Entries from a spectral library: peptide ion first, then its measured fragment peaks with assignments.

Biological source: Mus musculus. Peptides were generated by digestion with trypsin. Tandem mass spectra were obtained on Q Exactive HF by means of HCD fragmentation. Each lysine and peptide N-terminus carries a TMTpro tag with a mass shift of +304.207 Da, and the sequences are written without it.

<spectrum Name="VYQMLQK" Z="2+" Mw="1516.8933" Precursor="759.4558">
<mz>110.0720 120.0813 121.1385 136.0762 155.2471 175.1195 230.1708 232.1773 233.1809 233.1871 292.1294 300.4085 305.2147 344.1625 355.8226 355.8335 372.2522 376.2880 388.2881 390.3044 398.7372 403.2797 404.2832 418.2995 423.1691 451.3208 487.7820 505.3341 517.3687 545.3580 562.3547 564.4072 567.3482 579.3805 621.4266 658.4431 667.4133 692.4650 695.4067 798.4547 805.4620 823.5078 826.4488 934.5390 939.5326 951.5654 1000.5649 1012.4854 1067.5918 1099.6331 1114.6283 1232.0339 1272.0836 1355.7798 1356.6820 1356.7765 1357.7755 1359.7806 1360.6930 1360.7841 1361.7861 1362.7942 1423.3684 1454.5836</mz>
<RelativeIntensity>9 6 5 6 5 19 70 6 20 6 17 5 77 6 6 5 5 46 35 24 5 5 100 46 5 71 5 5 18 19 25 7 48 39 9 16 7 26 61 7 5 31 66 6 45 10 9 6 29 8 25 5 5 21 8 22 34 7 14 21 25 45 11 5</RelativeIntensity>
<annotation>"" "" "" "imm Y" "" "" "" "" "" "" "int(YQ)" "" "whole tag" "" "" "" "" "a1" "" "" "" "" "b1" "" "int(YQM)" "y1" "" "" "" "" "y2-NH3" "" "b2" "y2" "" "" "a3" "y3" "b3" "a4" "" "y4" "b4" "y5-NH3" "b5" "y5" "" "" "b6" "" "y6" "" "" "" "" "" "" "" "" "" "" "" "" ""</annotation>
</spectrum>
P(correct): 99%